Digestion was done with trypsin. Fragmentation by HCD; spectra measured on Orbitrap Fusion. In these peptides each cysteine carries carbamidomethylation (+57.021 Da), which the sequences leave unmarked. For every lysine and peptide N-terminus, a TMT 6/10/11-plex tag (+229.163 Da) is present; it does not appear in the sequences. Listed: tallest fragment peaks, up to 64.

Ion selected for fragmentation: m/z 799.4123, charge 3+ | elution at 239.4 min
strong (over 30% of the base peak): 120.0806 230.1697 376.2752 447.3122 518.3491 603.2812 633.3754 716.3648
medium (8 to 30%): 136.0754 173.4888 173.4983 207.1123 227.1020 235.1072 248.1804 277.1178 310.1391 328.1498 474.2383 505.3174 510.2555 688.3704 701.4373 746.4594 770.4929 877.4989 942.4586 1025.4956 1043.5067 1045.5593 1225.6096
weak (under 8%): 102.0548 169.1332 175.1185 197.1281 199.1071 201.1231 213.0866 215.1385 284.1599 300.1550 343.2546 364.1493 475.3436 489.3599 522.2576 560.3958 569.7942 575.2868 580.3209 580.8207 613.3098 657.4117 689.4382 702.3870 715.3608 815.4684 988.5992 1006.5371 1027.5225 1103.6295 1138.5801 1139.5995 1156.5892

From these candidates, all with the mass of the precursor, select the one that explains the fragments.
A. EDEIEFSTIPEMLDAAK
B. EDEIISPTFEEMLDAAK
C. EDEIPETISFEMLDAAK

Which one? C, EDEIPETISFEMLDAAK. Tally of matched b and y ions: 10 for A, 10 for B and 13 for C.

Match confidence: secure, 99%
Explained peaks: 102.05 immonium E, 120.08 immonium F, 197.13 int. TI-H2O, 199.11 int. PE-CO, 201.12 int. IS, 207.11 int. SF-CO, 215.14 int. TI, 227.10 int. PE, 230.17 cleaved tag, 235.11 int. SF, 277.12 int. FE, 300.16 int. LDA, 310.14 int. PET-H2O, 328.15 int. PET, 364.15 int. SFE, 376.28 y(1), 447.31 y(2), 474.24 b(2), 518.35 y(3), 575.29 a(3), 603.28 b(3), 633.38 y(4), 688.37 a(4), 716.36 b(4), 746.46 y(5), 877.50 y(6), 942.46 b(6), 1006.54 y(7), 1025.50 b(7)-H2O, 1043.51 b(7), 1138.58 b(8)-H2O, 1156.59 b(8), 1225.61 b(9)-H2O